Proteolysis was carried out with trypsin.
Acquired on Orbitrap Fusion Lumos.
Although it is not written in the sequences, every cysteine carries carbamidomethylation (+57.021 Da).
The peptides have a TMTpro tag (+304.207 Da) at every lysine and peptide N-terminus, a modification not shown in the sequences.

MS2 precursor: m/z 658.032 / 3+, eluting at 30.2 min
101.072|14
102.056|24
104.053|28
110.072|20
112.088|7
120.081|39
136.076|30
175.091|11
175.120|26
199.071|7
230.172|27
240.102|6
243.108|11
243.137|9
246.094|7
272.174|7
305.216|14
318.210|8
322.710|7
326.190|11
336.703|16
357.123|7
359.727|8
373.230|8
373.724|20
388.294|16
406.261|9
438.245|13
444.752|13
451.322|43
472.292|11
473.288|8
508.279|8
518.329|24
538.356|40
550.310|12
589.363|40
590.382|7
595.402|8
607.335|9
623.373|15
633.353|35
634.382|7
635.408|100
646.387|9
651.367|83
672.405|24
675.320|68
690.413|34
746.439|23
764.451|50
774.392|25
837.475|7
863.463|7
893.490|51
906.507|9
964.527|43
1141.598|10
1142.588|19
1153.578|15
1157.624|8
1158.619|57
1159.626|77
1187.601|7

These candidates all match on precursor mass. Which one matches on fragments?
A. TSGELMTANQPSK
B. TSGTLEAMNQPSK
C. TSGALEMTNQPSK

TSGTLEAMNQPSK, listed as B. Count of matched b and y ions: 6 for A, 10 for B and 7 for C.

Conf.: very high
Fragment annotation:
y1 +K 451.322
y2 +S 538.356
y3 +P 635.408
y3²⁺ 318.210
b1 +T 406.261
b3 +SG 550.310
b4 +T 651.367
b5 +L 764.451
b6 +E 893.490
b7 +A 964.527
y4-H2O²⁺ 373.230
y4-NH3²⁺ 373.724
b4-H2O 633.353
b5-H2O 746.439
a4 623.373
imm Q 101.072
imm E 102.056
imm M 104.053
whole tag 305.216